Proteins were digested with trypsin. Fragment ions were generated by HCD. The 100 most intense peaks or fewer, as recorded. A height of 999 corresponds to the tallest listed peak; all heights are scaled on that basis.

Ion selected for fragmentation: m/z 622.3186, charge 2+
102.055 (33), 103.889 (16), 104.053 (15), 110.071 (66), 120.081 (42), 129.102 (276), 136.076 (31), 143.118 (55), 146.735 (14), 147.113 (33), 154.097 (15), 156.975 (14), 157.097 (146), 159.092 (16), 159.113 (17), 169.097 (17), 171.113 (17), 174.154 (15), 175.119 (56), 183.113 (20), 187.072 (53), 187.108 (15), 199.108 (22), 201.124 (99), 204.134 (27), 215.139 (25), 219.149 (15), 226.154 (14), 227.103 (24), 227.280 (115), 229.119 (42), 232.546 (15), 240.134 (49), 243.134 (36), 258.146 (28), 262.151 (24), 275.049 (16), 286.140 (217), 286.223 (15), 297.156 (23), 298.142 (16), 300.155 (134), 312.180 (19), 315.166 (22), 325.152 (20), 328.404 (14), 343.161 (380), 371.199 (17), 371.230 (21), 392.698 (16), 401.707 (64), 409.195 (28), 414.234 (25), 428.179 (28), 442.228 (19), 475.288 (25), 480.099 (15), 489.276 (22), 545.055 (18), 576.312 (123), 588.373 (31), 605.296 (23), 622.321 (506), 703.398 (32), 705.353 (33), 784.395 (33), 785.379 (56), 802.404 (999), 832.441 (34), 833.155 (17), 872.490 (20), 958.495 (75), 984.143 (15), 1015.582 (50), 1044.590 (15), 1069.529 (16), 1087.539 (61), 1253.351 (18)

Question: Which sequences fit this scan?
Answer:
  (carb)-IEGVPESNISR, high

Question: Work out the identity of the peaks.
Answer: 175.119 is y1; 262.151 is y2; 489.276 is y4; 576.312 is y5; 705.353 is y6; 802.404 is y7; 401.707 is y7(2+); 958.495 is y9; 1087.539 is y10; 157.097 is b1; 286.140 is b2; 343.161 is b3; 442.228 is b4; 784.395 is y7-H2O; 785.379 is y7-NH3; 392.698 is y7-H2O(2+); 325.152 is b3-H2O; 129.102 is a1; 258.146 is a2; 315.166 is a3; 414.234 is a4; 622.321 is prec(2+); 183.113 is int. IS-H2O; 187.072 is int. EG; 199.108 is int. PE-CO; 201.124 is int. IS; 227.103 is int. PE; 428.179 is int. PESN; 102.055 is imm. E

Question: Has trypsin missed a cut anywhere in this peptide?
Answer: Missed cleavages: none.

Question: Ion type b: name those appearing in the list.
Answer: b1, b2, b3 and b4.

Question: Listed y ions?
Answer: y1, y2, y4, y5, y6, y7, y9 and y10.

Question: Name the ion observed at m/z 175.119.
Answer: m/z 175.119 corresponds to y1, i.e. the last residue (R), charge 1+.